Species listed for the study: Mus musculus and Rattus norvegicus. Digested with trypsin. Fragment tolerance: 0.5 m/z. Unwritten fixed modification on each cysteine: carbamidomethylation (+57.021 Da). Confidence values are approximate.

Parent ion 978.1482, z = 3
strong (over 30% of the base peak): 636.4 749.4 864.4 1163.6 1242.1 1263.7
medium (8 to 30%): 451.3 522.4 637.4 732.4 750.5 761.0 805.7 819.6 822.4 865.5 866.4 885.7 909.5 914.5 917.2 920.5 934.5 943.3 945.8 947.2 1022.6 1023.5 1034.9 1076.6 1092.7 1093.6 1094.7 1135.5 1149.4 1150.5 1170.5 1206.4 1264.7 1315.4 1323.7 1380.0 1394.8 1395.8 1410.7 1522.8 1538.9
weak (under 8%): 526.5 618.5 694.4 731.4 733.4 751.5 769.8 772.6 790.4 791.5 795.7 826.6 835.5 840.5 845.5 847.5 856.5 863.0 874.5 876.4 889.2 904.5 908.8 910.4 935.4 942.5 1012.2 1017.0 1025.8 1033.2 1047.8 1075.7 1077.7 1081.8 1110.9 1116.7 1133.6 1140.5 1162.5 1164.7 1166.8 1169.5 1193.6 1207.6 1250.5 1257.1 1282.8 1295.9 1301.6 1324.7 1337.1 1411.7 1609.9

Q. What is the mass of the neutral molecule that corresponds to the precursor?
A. Result 2931.423 Da; calc: (m/z − 1.00728) × 3.

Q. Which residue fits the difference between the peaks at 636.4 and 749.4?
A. The spacing comes out at 113.0. That corresponds to leucine or isoleucine (L/I), residue mass 113.1.

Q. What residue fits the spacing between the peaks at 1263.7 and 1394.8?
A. The gap is 131.1, which matches methionine (M), residue mass 131.0.

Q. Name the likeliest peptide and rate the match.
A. KDVGFFQSLAGLMQSCSVLDLNAFER 99%

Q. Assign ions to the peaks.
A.
| m/z | ion |
|---|---|
| 451.3 | y3 |
| 522.4 | y4 |
| 636.4 | y5 |
| 749.4 | y6 |
| 864.4 | y7 |
| 1076.6 | y9 |
| 1163.6 | y10 |
| 1323.7 | y11 |
| 1410.7 | y12 |
| 1538.9 | y13 |
| 769.8 | y13(2+) |
| 835.5 | y14(2+) |
| 1193.6 | y21(2+) |
| 694.4 | b6 |
| 822.4 | b7 |
| 909.5 | b8 |
| 1022.6 | b9 |
| 1093.6 | b10 |
| 1263.7 | b12 |
| 1394.8 | b13 |
| 1522.8 | b14 |
| 1609.9 | b15 |
| 805.7 | b15(2+) |
| 885.7 | b16(2+) |
| 1034.9 | b19(2+) |
| 1092.7 | b20(2+) |
| 1149.4 | b21(2+) |
| 1206.4 | b22(2+) |
| 1242.1 | b23(2+) |
| 1315.4 | b24(2+) |
| 1380.0 | b25(2+) |
| 731.4 | y6-H2O |
| 732.4 | y6-NH3 |
| 761.0 | y13-H2O(2+) |
| 1133.6 | b11-NH3 |
| 637.4 | y5 M+1 |
| 750.5 | y6 M+1 |
| 865.5 | y7 M+1 |
| 910.4 | b8 M+1 |
| 1023.5 | b9 M+1 |
| 1077.7 | y9 M+1 |
| 1094.7 | b10 M+1 |
| 1164.7 | y10 M+1 |
| 1264.7 | b12 M+1 |
| 1324.7 | y11 M+1 |
| 1395.8 | b13 M+1 |
| 1411.7 | y12 M+1 |